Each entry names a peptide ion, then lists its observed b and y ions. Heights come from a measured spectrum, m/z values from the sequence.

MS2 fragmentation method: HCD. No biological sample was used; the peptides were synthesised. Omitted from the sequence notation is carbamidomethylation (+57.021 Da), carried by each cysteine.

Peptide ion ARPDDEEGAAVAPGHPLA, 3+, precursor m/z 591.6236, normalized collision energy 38
* 203.1390	67 = y2
* 228.1455	166 = b2
* 296.1661	213 = y6^2
* 300.1918	576 = y3
* 331.6847	44 = y7^2
* 342.6510	49 = b6^2
* 407.1723	123 = b7^2
* 435.6830	356 = b8^2
* 437.2507	144 = y4
* 440.2252	166 = b4
* 471.2016	311 = b9^2
* 494.2722	103 = y5
* 506.7202	90 = b10^2
* 555.2521	403 = b5
* 556.2543	73 = b11^2
* 591.3250	999 = y6
* 662.3621	473 = y7
* 684.2947	361 = b6
* 761.4304	90 = y8
* 813.3373	165 = b7
* 832.4676	49 = y9
* 870.3588	787 = b8
* 941.3959	638 = b9
* 960.5261	12 = y11
* 1012.4330	744 = b10
* 1111.5015	54 = b11
* 1182.5386	16 = b12

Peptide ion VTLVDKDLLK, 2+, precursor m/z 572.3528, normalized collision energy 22
* 147.1128	277 = y1
* 201.1234	370 = b2
* 260.1969	75 = y2
* 314.2074	133 = b3
* 373.2809	284 = y3
* 413.2758	101 = b4
* 415.7527	43 = y7^2
* 472.2948	999 = y8^2
* 488.3079	49 = y4
* 522.8186	858 = y9^2
* 528.3028	122 = b5
* 616.4028	198 = y5
* 656.3978	27 = b6
* 731.4298	338 = y6
* 771.4247	223 = b7
* 830.4982	378 = y7
* 884.5088	88 = b8
* 943.5823	396 = y8
* 997.5928	208 = b9
* 1044.6299	47 = y9

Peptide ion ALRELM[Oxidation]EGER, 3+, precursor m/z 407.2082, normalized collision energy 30
* 175.1190	385 = y1
* 185.1284	57 = b2
* 235.6397	24 = b4^2
* 292.1818	57 = b5^2
* 304.1616	103 = y2
* 319.1341	17 = y5^2
* 341.2296	107 = b3
* 361.1830	761 = y3
* 470.2722	319 = b4
* 490.2256	999 = y4
* 518.2480	415 = y8^2
* 574.7900	248 = y9^2
* 583.3562	672 = b5
* 637.2610	76 = y5
* 730.3916	95 = b6
* 879.3876	16 = y7

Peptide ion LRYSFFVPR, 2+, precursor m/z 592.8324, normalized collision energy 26
* 175.1190	315 = y1
* 270.1924	308 = b2
* 272.1717	301 = y2
* 371.2401	86 = y3
* 433.2558	39 = b3
* 518.3085	120 = y4
* 536.2903	77 = y8^2
* 665.3770	114 = y5
* 667.3562	80 = b5
* 752.4090	278 = y6
* 814.4246	210 = b6
* 913.4930	831 = b7
* 915.4723	999 = y7